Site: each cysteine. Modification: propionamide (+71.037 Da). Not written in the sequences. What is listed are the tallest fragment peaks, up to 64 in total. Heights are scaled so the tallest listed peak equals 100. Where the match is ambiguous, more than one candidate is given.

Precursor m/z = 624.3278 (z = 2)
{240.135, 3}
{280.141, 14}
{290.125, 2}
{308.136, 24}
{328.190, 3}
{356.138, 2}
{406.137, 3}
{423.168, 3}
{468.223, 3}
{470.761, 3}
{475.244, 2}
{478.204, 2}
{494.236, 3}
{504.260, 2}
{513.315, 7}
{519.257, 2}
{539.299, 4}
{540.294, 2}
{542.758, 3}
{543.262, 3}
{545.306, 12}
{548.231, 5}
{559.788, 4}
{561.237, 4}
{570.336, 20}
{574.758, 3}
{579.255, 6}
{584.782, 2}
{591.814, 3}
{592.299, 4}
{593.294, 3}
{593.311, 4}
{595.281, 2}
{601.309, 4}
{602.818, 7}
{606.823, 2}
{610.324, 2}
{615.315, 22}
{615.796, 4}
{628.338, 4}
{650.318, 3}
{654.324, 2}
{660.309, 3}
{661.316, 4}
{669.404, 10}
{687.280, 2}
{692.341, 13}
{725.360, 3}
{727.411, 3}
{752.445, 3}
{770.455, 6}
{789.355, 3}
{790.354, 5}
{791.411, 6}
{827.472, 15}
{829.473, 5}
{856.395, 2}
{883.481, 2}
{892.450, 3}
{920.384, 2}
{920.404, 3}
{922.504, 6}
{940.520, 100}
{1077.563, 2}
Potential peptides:
1) [Formyl]-TGHPGTVGPAGIR	unlikely
Annotated peaks:
478.204 b5
513.315 y5
561.237 b6-H2O
570.336 y6
579.255 b6
660.309 b7-H2O
669.404 y7
752.445 y8-H2O
770.455 y8
827.472 y9

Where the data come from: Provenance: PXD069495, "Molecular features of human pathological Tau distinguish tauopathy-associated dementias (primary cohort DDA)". Sampled organism(s): Homo sapiens. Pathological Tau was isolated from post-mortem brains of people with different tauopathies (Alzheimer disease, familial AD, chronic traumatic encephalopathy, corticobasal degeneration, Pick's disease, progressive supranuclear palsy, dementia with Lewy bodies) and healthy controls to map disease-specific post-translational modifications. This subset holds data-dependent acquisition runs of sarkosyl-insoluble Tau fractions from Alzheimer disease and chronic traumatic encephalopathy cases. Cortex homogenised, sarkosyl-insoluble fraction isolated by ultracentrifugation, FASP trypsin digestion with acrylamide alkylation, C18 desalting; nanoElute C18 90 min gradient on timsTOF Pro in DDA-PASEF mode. Experimental condition: material: cerebral cortex; clinical group: chronic traumatic encephalopathy; extract: sarkosyl-insoluble fraction. Enzyme: trypsin. Instrument: timsTOF Pro.